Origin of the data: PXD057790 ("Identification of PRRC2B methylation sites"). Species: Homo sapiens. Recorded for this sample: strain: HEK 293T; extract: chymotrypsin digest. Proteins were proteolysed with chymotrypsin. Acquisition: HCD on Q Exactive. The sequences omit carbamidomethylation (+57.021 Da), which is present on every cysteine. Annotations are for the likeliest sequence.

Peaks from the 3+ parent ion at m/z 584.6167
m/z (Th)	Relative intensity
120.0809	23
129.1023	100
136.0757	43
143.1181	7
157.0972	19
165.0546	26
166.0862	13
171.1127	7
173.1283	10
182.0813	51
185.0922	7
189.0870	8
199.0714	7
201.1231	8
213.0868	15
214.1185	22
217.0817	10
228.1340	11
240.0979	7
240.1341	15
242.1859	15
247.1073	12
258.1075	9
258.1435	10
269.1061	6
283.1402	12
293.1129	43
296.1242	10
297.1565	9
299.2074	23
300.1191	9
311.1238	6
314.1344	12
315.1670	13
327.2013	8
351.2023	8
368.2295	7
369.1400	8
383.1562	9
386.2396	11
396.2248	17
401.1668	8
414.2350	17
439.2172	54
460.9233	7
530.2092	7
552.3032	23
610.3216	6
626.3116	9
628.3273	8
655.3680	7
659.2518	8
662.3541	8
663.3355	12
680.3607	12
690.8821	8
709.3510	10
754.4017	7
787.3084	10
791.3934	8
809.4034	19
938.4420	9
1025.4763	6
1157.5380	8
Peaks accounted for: y1 = 182.0813 | y2 = 311.1238 | y3 = 439.2172 | y4 = 552.3032 | y5 = 680.3607 | y6 = 809.4034 | y7 = 938.4420 | y8 = 1025.4763 | b2 = 157.0972 | b3 = 214.1185 | b4 = 327.2013 | b5 = 414.2350 | b7 = 626.3116 | y2-H2O = 293.1129 | y5-H2O = 662.3541 | y5-NH3 = 663.3355 | y6-H2O = 791.3934 | b5-H2O = 396.2248 | b8-H2O = 709.3510 | a2 = 129.1023 | a4 = 299.2074 | a5 = 386.2396 | internal-GL-CO = 143.1181 | internal-GL = 171.1127 | internal-LS-CO = 173.1283 | internal-SP = 185.0922 | internal-TS = 189.0870 | internal-DT-H2O = 199.0714 | internal-LS = 201.1231 | internal-PD = 213.0868 | internal-DT = 217.0817 | internal-GGL = 228.1340 | internal-EQ-H2O = 240.0979 | internal-KE-H2O = 240.1341 | internal-IK = 242.1859 | internal-EQ = 258.1075 | internal-KE = 258.1435 | internal-PDT-H2O = 296.1242 | internal-SPD = 300.1191 | internal-PDT = 314.1344 | internal-GGLS = 315.1670 | internal-SPDT = 401.1668 | internal-PDTSE = 530.2092 | internal-PDTSEE = 659.2518 | Y immonium = 136.0757
Proposed peptides:
1. VGGLSPDTSEEQIKEY, probability 0.99
PTMs: none
Chemical formula: C75H118N18O30
Bond coverage: 13 of 15
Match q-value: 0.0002
Protein match: Heterogeneous nuclear ribonucleoprotein D-like (HNRNPDL, O14979)
Stretches of unproven order: V1-G2, P6-D7